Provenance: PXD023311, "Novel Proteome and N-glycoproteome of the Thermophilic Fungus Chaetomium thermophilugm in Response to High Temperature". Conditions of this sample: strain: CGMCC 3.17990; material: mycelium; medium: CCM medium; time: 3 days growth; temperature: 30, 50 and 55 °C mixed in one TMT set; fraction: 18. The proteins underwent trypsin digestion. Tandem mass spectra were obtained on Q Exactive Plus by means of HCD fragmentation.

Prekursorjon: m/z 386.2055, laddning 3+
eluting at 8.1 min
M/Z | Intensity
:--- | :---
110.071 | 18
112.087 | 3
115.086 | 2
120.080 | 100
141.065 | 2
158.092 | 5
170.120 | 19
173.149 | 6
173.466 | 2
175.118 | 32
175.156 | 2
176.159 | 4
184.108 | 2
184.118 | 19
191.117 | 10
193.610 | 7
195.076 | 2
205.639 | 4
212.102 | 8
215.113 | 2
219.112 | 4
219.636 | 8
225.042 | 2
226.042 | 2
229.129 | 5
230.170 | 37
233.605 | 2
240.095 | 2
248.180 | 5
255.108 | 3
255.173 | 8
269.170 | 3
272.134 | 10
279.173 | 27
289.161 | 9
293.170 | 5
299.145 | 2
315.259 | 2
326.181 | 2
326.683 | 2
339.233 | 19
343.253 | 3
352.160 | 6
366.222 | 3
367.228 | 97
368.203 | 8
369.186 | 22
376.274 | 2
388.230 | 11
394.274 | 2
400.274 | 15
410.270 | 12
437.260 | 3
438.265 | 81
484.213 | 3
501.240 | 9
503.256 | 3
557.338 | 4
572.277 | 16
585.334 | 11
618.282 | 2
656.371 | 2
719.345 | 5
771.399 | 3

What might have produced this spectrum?
[+229.1629]-HAFADPNR, 99%

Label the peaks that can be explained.
120.080 is immonium F, 367.228 is b1, 438.265 is b2, 230.170 is cleaved tag, 175.118 is y1, 369.186 is y3-NH3, 184.118 is b1(2+), 339.233 is a1, 110.071 is immonium H, 572.277 is y5, 410.270 is a2, 585.334 is b3, 272.134 is y2-NH3, 191.117 is internal-AF-CO, 501.240 is y4, 289.161 is y2, 212.102 is internal-PN, 219.636 is b2(2+), 368.203 is y3-H2O, 193.610 is y3(2+), 158.092 is y1-NH3, 293.170 is b3(2+), 719.345 is y6, 219.112 is internal-AF, 557.338 is a3, 112.087 is immonium R-NH3, 771.399 is b5, 484.213 is y4-NH3, 656.371 is b4, 184.108 is internal-PN-CO

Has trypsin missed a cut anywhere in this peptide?
Count: 0.

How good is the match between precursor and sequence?
The m/z calculates to 386.2069, so the error is -3.6 ppm.